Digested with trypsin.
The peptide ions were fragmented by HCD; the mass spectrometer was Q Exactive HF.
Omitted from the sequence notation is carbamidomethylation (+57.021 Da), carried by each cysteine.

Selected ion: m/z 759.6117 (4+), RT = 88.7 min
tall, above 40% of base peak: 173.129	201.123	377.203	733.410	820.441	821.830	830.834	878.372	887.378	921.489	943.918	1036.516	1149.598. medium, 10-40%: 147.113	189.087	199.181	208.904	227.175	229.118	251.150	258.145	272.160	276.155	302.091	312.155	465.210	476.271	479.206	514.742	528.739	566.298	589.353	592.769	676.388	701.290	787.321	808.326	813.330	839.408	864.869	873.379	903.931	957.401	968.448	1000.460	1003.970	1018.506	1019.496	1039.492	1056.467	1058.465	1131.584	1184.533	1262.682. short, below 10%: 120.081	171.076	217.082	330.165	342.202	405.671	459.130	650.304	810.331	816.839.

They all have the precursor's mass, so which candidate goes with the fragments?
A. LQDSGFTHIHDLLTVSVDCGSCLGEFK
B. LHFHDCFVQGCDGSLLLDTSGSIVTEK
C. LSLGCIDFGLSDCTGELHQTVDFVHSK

LHFHDCFVQGCDGSLLLDTSGSIVTEK, listed as B. Count of matched b and y ions: 1 for A, 28 for B and 2 for C.

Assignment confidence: 99%
Assignments: immonium F = 120.081, y1 = 147.113, TS-H2O internal = 171.076, SL-CO internal = 173.129, TS internal = 189.087, LL-CO internal = 199.181, SL internal = 201.123, DT internal = 217.082, LL internal = 227.175, LD internal = 229.118, b2 = 251.150, y2-H2O = 258.145, y2 = 276.155, LDT-H2O internal = 312.155, LDT internal = 330.165, LLD internal = 342.202, y3 = 377.203, b6 2+ = 405.671, y4 = 476.271, b7 2+ = 479.206, b8 2+ = 528.739, y11-H2O 2+ = 566.298, y5 = 589.353, b9 2+ = 592.769, b5 = 650.304, y6 = 676.388, b11 2+ = 701.290, y7 = 733.410, b13 2+ = 787.321, b6 = 810.331, y8 = 820.441, b14-H2O 2+ = 821.830, b14 2+ = 830.834, b15-H2O 2+ = 878.372, b15 2+ = 887.378, y9 = 921.489, b16 2+ = 943.918, b7 = 957.401, b17 2+ = 1000.460, y10-H2O = 1018.506, y10-NH3 = 1019.496, y10 = 1036.516, b8 = 1056.467, y11-H2O = 1131.584, y11 = 1149.598, b9 = 1184.533, y12 = 1262.682